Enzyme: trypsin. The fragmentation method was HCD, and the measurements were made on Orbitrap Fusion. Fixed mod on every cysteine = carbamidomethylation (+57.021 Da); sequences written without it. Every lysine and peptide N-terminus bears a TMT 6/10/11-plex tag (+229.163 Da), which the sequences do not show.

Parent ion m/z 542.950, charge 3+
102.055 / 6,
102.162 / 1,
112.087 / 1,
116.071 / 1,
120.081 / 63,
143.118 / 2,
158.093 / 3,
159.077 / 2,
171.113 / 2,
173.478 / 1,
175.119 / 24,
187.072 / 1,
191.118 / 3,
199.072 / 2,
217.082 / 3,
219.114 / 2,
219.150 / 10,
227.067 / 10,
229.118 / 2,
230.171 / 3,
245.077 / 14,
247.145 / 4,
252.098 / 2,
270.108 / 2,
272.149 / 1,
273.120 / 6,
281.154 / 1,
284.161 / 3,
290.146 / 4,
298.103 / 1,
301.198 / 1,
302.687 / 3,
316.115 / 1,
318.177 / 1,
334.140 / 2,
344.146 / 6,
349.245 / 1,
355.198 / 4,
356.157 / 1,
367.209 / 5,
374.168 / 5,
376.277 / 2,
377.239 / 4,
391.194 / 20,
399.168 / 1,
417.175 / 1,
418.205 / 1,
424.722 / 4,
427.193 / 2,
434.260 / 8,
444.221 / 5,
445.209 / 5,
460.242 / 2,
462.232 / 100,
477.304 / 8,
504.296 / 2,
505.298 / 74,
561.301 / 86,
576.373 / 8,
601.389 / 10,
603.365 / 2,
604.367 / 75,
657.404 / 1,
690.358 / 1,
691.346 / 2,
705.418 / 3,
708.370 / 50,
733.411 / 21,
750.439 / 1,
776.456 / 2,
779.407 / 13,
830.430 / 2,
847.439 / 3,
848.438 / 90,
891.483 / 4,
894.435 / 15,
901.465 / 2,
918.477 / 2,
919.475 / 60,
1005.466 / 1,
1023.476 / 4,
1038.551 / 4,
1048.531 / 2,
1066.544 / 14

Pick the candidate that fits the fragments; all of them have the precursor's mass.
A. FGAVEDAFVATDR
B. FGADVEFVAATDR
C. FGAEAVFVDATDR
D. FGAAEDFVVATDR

The answer is A, FGAVEDAFVATDR.

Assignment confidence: high
Peak assignments:
102.055 immonium E
112.087 immonium R-NH3
120.081 immonium F
143.118 int AV-CO
158.093 y1-NH3+
159.077 int DA-CO
171.113 int AV
175.119 y1+
187.072 int DA
191.118 int AF-CO
199.072 int TD-H2O
217.082 int TD
219.114 int AF
219.150 int FV-CO
227.067 int ED-H2O
229.118 int VE
230.171 intact tag
245.077 int ED
247.145 int FV
272.149 y5-H2O++
273.120 y2-NH3+
281.154 y5++
290.146 y2+
298.103 int EDA-H2O
316.115 int EDA
334.140 int DAF
344.146 int VED
349.245 a1+
374.168 y3-NH3+
377.239 b1+
391.194 y3+
434.260 b2+
444.221 y4-H2O+
445.209 y4-NH3+
462.232 y4+
477.304 a3+
505.298 b3+
561.301 y5+
576.373 a4+
604.367 b4+
690.358 y6-H2O+
691.346 y6-NH3+
705.418 a5+
708.370 y6+
733.411 b5+
779.407 y7+
830.430 b6-H2O+
848.438 b6+
891.483 a7+
894.435 y8+
901.465 b7-H2O+
919.475 b7+
1005.466 y9-H2O+
1023.476 y9+
1038.551 a8+
1048.531 b8-H2O+
1066.544 b8+